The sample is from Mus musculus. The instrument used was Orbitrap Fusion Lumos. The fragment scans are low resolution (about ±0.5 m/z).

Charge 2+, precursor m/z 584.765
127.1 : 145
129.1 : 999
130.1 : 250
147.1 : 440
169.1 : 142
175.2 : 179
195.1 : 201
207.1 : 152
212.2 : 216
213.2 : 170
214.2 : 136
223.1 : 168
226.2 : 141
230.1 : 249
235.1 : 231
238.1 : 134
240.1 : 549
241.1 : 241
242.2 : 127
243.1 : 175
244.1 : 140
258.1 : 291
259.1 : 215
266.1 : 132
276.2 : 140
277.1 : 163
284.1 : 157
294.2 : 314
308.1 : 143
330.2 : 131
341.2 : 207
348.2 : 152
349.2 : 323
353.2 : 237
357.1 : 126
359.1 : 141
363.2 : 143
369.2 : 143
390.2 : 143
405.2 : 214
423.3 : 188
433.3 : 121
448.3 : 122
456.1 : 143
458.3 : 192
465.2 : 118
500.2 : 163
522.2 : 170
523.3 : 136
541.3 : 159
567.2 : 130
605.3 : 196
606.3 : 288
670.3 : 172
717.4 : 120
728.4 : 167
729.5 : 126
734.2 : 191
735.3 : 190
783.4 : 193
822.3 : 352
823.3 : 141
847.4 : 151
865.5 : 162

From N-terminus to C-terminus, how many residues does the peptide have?
Residues: 9.

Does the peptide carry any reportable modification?
Yes (oxidation on M5 and oxidation on M8).

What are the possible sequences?
EQLEM(+15.99)VEM(+15.99)K (prob. 99%)

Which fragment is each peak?
147.1: y1
294.2: y2
423.3: y3
522.2: y4
258.1: b2
500.2: b4
129.1: y1-H2O
276.2: y2-H2O
405.2: y3-H2O
240.1: b2-H2O
353.2: b3-H2O
728.4: b6-H2O
230.1: a2

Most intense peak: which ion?
You are looking at y1-H2O at m/z 129.1, which corresponds to the last residue (K), charge 1+ after loss of water.

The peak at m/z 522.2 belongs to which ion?
The signal at m/z 522.2 corresponds to y4, namely the last 4 residues (VEMK), charge 1+.

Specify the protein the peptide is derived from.
Periaxin (Prx, O55103), residues 864 to 872.

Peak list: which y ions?
y1, y2, y3 and y4.